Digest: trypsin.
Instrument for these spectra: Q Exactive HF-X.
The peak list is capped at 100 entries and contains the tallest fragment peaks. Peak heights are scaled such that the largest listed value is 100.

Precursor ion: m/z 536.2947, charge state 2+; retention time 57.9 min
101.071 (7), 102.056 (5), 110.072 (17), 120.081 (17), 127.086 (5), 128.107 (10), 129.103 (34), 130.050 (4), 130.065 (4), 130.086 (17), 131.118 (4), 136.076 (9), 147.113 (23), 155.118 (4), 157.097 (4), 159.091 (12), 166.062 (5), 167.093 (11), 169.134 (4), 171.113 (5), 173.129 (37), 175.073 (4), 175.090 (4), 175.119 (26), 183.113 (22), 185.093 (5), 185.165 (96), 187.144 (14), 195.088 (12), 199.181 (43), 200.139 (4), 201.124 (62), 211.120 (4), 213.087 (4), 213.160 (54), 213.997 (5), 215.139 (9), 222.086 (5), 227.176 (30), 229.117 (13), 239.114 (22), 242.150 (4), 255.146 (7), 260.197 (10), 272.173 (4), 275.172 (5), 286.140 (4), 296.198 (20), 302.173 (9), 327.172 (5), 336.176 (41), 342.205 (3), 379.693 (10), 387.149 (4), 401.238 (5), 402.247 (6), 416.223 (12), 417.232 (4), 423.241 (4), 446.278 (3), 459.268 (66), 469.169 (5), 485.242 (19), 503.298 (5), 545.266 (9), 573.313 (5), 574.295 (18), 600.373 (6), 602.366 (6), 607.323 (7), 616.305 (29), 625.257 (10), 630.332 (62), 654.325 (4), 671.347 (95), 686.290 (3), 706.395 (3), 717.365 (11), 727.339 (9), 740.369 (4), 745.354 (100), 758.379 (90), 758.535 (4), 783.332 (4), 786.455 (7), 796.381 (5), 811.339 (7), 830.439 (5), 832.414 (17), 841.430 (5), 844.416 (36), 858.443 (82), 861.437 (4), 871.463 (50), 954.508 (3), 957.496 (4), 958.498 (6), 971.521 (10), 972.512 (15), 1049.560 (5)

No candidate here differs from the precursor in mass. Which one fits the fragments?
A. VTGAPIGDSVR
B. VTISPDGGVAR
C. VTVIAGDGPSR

B, VTISPDGGVAR.

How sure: very high, 99%
Peak annotations: 173.13 is a2+, 175.12 is y1+, 183.11 is b2-H2O+, 201.12 is b2+, 296.20 is b3-H2O+, 302.17 is int(TIS), 327.17 is y7-H2O++, 336.18 is y7++, 379.69 is y8++, 401.24 is b4+, 402.25 is y4+, 459.27 is y5+, 574.30 is y6+, 654.33 is y7-NH3+, 671.35 is y7+, 740.37 is y8-H2O+, 758.38 is y8+, 871.46 is y9+, 954.51 is y10-H2O+, 972.51 is y10+